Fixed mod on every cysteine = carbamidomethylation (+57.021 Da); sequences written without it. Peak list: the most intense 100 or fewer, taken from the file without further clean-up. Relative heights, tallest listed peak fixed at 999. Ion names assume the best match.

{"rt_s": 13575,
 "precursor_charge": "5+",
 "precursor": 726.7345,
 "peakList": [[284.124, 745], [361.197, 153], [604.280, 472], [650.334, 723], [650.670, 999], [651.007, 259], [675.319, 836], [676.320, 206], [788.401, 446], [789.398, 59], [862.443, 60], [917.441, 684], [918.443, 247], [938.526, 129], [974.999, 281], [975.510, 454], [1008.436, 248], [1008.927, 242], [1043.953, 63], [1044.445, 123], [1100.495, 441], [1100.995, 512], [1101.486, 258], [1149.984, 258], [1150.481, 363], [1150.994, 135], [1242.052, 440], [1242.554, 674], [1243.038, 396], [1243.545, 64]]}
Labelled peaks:
mz,ion
361.20,y2
604.28,y4
675.32,y5
788.40,y6
917.44,y7
1043.95,b17^2
1100.50,b18^2
1242.05,b21^2
284.12,int. PAD
676.32,y5 13C
789.40,y6 13C
918.44,y7 13C
1044.45,b17^2 13C
1101.00,b18^2 13C
1242.55,b21^2 13C
Leading candidate: AIYWNDDDKGTTYREEEIPADMVELANEWR (90%)
Modifications: none; Theoretical neutral mass: 3628.6416 Da; Intensity explained: 56%; Backbone bonds with an ion: 8 of 29; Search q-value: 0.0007; Species: Pseudomonas putida; Precursor neutral mass: 3628.636 Da; Stretches of unproven order: A1-E17, P19-D21, M22-V23, N27-E28, W29-R30

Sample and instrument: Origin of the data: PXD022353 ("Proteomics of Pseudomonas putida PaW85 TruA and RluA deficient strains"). The sample was taken from Pseudomonas putida KT2440. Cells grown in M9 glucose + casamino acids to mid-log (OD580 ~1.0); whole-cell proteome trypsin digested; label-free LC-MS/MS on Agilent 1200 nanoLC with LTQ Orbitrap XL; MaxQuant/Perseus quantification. Experimental condition: strain: PaW85 (KT2440 isogenic); material: whole cells; genotype: wild type; medium: M9 glucose + casamino acids; time: mid-log phase. Proteolytic enzyme: trypsin. Mass spectrometer used: LTQ Orbitrap XL.